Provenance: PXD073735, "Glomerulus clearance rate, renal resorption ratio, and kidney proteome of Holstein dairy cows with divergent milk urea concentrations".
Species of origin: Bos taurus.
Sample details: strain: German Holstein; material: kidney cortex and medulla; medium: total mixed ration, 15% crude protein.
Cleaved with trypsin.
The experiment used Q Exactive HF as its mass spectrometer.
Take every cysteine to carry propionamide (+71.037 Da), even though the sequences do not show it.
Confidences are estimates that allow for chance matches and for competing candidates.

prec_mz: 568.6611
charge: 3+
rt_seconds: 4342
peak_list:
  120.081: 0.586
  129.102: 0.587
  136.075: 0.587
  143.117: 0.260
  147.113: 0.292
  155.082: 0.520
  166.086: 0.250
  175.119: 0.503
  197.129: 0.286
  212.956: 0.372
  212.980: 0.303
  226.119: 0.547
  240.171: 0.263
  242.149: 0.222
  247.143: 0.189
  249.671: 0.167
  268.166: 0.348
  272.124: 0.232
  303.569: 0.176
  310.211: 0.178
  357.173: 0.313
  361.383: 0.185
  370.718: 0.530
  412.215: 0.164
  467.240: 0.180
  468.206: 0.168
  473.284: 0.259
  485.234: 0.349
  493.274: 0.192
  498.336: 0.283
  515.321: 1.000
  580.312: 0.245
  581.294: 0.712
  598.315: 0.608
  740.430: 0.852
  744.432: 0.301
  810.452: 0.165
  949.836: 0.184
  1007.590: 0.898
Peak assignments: 147.11 = y1 +K, 515.32 = y5, 740.43 = y7 +PQ, 370.72 = y7^2, 1007.59 = y10 +PGL, 242.15 = b2 +QL, 485.23 = b4 +EN, 598.32 = b5 +I, 129.10 = y1-H2O, 468.21 = b4-NH3, 580.31 = b5-H2O, 581.29 = b5-NH3, 155.08 = PG internal, 197.13 = VP internal, 226.12 = PQ internal, 268.17 = PGL internal, 310.21 = IVP internal, 493.27 = PGLPQ internal
Match: QLENIVPGLPQPVATK, fairly high
Modified residues: none; Molecular formula: C77H130N20O23; Explained intensity: 59%; Cleavages seen: 7 of 15; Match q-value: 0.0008; Source protein: Renalase, FAD dependent amine oxidase (RNLS, A0AAA9RSY3); Position in protein: 335-350; Measured neutral mass: 1702.961 Da; Residues whose order the peaks leave open: Q1-L2, E3-N4, P7-L9, P10-Q11, P12-T15